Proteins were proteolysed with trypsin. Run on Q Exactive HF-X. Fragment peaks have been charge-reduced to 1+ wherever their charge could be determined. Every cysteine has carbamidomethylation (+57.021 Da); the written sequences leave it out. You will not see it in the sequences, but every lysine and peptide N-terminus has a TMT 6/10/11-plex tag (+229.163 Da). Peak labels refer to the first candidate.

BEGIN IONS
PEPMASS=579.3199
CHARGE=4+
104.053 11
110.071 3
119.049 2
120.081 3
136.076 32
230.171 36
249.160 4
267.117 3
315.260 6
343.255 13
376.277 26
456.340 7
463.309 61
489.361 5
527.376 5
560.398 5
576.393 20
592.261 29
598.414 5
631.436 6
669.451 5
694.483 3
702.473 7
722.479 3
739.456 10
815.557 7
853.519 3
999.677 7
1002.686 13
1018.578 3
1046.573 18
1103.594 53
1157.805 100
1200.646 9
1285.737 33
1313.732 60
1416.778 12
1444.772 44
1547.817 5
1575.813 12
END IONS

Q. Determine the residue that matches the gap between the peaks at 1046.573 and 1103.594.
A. The peaks are 57.021 apart, matching glycine (G) with residue mass 57.021.

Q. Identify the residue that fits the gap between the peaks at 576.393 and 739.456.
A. Observed 163.063, residue mass 163.063, matched to tyrosine (Y).

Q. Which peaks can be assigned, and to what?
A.
y1 +K: 376.277
y2 +S: 463.309
y3 +I: 576.393
y4 +Y: 739.456
b3 +SCD: 592.261
b5 +PK: 1046.573
b6 +G: 1103.594
b7 +P: 1200.646
b8 +L: 1313.732
b9 +M: 1444.772
b10 +M: 1575.813
a5: 1018.578
a8: 1285.737
a9: 1416.778
a10: 1547.817
internal PKGPL: 722.479
internal PKGPLM: 853.519
imm. M: 104.053
imm. Y: 136.076
tag ion: 230.171

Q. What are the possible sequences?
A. SCDPKGPLMMYISK [near certain]

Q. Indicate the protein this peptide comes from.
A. Elongation factor 2 (EEF2, P13639), residues 387 to 400.

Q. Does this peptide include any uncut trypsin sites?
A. Yes: after K5 (1 in all).

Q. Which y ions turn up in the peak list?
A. y1, y2, y3 and y4.

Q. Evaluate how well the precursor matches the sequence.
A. Theory gives m/z 579.3199; the error is then +0.1 ppm.